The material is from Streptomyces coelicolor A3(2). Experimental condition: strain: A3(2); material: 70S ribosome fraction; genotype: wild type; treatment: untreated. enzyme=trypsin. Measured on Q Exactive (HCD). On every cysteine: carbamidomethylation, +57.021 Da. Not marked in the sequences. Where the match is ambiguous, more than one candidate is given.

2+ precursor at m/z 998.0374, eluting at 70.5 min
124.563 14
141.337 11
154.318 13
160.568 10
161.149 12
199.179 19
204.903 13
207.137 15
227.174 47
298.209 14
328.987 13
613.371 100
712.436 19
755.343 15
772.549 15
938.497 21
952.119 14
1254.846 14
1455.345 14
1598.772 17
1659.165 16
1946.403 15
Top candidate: ILAVDEDGLDLEVPGVKGR (probable, 90%)
Modifications: none
Elemental formula: C87H147N23O30
Precursor mass error: -4.1 ppm
Intensity explained: 49%
Backbone bonds with an ion: 5 of 18
Source protein: Ribosome maturation factor RimP (rimP, Q9KYR2)
Species: Streptomyces coelicolor
Residues the ladder does not order: D5-E12, P14-R19
Identified fragments: 199.18 = a_2, 227.17 = b_2, 298.21 = b_3, 613.37 = y_6, 712.44 = y_7, 1598.77 = y_15